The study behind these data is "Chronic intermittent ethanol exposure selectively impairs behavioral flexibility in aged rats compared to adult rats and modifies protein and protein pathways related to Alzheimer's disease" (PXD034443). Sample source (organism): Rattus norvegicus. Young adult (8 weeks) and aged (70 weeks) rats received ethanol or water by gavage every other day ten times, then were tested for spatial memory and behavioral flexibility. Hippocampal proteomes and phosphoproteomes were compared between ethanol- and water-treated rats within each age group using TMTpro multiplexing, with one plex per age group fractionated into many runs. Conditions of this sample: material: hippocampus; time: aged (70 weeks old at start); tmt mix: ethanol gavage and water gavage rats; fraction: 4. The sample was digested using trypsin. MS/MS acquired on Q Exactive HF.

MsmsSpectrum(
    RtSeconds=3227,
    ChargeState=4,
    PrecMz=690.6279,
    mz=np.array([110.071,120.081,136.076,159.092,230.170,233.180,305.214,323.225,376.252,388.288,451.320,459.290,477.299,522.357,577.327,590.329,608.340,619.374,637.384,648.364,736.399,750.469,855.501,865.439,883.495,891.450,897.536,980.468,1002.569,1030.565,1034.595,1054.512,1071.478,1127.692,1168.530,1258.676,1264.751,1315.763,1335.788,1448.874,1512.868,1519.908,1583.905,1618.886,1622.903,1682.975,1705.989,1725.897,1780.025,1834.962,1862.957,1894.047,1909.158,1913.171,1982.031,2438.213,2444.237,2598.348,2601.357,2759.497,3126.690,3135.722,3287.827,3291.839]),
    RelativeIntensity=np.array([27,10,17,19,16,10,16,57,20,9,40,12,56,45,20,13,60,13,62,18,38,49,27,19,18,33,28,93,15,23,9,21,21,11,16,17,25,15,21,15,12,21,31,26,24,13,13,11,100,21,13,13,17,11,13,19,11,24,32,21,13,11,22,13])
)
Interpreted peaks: 451.320 y1+, 1127.692 y4+, 1264.751 y5+, 1335.788 y6+, 1448.874 y7+, 1519.908 y8+, 1705.989 y9+, 577.327 b4+, 648.364 b5+, 891.450 b7+, 1054.512 b8+, 2759.497 precursor+, 110.071 Imm-H, 136.076 Imm-Y, 159.092 Imm-W, 305.214 cleaved tag
ID: (+304.21)-SGGAAQDYWALAHK(+304.21)EDK(+304.21)
P(correct): 99%
Modifications: a TMTpro tag on the N-terminus, a TMTpro tag on K14 and a TMTpro tag on K17 | Theoretical neutral mass: 2758.4860 Da | Precursor mass error: -1.3 ppm | Intensity explained: 22% | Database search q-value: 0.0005 | Source protein: IQ motif and SEC7 domain-containing protein 1 (Iqsec1, A0A0G2JUG7) | Position in protein: 335-351 | Neutral mass: 2758.482 Da